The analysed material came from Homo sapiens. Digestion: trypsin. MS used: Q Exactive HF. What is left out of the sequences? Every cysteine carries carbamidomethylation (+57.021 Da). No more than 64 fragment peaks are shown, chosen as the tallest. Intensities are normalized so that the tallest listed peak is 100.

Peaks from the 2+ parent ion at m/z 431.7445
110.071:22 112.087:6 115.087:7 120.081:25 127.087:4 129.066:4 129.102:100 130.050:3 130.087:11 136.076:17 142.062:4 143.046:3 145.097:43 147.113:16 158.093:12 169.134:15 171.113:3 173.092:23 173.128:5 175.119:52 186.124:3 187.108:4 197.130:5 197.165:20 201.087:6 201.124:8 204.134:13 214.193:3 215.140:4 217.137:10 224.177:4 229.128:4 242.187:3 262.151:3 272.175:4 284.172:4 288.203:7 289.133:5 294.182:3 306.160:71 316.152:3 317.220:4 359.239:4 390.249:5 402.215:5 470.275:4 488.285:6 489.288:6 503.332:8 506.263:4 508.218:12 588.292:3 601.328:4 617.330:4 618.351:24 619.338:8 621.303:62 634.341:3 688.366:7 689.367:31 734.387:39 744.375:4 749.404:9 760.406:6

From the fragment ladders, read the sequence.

With a charge of 2+, the precursor at m/z 431.7445 amounts to 861.474 Da as a neutral molecule.

The y series goes from the C-terminus, and its starting value is water plus a proton (19.018):
y1 175.119: +156.101 = R
y2 262.151: +87.032 = S
y3 390.249: +128.098 = K
y4 503.332: +113.083 = L/I
y5 618.351: +115.019 = D
y6 749.404: +131.053 = M
The whole peptide (MH+) lies 113.08 above the last y ion, matching L/I

The b-ion series, read from the N-terminus, with a start of 1.007 (one proton):
b 601.328: +600.321 = an open gap
b 688.366: +87.038 = S
Spacing between the final b ion and MH+ minus water: 156.11 = R

Match = LMDIKSR, mass (calc.) = 861.474 Da. The ladders do not distinguish L from I.

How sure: good
Interpreted peaks: 175.119 (y1) | 262.151 (y2) | 390.249 (y3) | 503.332 (y4) | 618.351 (y5) | 749.404 (y6) | 601.328 (b5) | 688.366 (b6) | 158.093 (y1-17) | 217.137 (a2) | 112.087 (imm. R-17)